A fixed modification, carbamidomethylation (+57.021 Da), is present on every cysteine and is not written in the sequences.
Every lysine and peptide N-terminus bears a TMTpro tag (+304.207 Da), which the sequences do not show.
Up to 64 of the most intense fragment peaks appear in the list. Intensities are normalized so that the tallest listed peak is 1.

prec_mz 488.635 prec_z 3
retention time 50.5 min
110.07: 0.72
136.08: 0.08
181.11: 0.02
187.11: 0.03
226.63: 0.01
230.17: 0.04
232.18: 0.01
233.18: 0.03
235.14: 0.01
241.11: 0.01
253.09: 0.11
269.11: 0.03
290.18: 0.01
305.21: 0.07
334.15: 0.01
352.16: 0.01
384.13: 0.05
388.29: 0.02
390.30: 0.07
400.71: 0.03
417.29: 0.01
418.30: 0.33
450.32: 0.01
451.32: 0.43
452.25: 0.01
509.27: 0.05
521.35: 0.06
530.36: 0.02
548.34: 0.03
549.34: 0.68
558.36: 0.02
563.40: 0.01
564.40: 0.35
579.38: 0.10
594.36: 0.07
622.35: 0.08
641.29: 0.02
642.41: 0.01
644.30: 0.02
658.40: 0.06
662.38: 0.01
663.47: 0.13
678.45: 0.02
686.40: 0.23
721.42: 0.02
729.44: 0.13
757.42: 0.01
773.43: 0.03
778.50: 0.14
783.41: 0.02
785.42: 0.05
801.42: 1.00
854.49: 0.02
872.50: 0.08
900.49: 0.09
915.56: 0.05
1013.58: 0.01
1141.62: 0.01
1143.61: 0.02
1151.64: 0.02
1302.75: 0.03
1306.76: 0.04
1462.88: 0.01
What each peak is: {"110.07": "imm H", "241.11": "internal-MH-CO", "253.09": "internal-HD", "269.11": "internal-MH", "305.21": "tag ion", "352.16": "internal-HDV", "384.13": "internal-MHD", "390.30": "a1", "418.30": "b1", "451.32": "y1", "521.35": "a2", "549.34": "b2", "564.40": "y2", "658.40": "a3", "663.47": "y3", "686.40": "b3", "773.43": "a4", "778.50": "y4", "783.41": "b4-H2O", "801.42": "b4", "872.50": "a5", "900.49": "b5", "915.56": "y5", "1013.58": "b6"}
Ranking: {"IMHDVIK": 0.99}
Modifications: only the fixed ones
Molecular formula: C54[13C]14H116N12[15N]4O16S
Calculated mass: 1462.8827 Da
Bond coverage: 6 of 6
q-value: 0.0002
Species: Rattus norvegicus
Measured neutral mass: 1462.883 Da
Order not fixed by the main ion series: none

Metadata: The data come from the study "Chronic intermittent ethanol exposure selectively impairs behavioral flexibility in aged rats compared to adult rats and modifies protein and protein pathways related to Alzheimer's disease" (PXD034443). Source organism: Rattus norvegicus. Young adult (8 weeks) and aged (70 weeks) rats received ethanol or water by gavage every other day ten times, then were tested for spatial memory and behavioral flexibility. Hippocampal proteomes and phosphoproteomes were compared between ethanol- and water-treated rats within each age group using TMTpro multiplexing, with one plex per age group fractionated into many runs. Conditions of this sample: material: hippocampus; time: aged (70 weeks old at start); tmt mix: ethanol gavage and water gavage rats; fraction: 12. enzyme=trypsin. Data acquired on Q Exactive HF.